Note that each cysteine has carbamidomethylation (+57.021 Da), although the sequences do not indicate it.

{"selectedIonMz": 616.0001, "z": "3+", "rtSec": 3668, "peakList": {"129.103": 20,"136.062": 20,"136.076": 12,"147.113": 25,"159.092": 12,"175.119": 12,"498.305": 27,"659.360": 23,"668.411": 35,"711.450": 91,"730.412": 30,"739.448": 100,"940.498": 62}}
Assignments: 147.113 is y1 | 730.412 is y6 | 498.305 is b4 | 668.411 is b6 | 739.448 is b7 | 129.103 is y1-H2O | 711.450 is a7
Assignment: RLLDLGAPS[+79.9663]IIVQNEK
Match probability: 90%
Other possibilities: nothing close
Formula: C78H137N22O27P
Monoisotopic mass: 1844.9761 Da
Share of listed intensity explained: 70%
Bond coverage: 5 of 15
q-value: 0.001
Protein: DNA-directed RNA polymerase subunit beta' (rpoC, P37871)
Residues: 270-285
Species: Bacillus subtilis
Order not shown by the fragments: R1-D4, L5-G6, P8-I10, I11-E15

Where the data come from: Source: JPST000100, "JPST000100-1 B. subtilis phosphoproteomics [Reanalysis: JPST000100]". The biological source of the sample is Bacillus subtilis. The sample: extract: phosphopeptide enrichment. Protease for the digest: trypsin. MS used: TripleTOF 5600.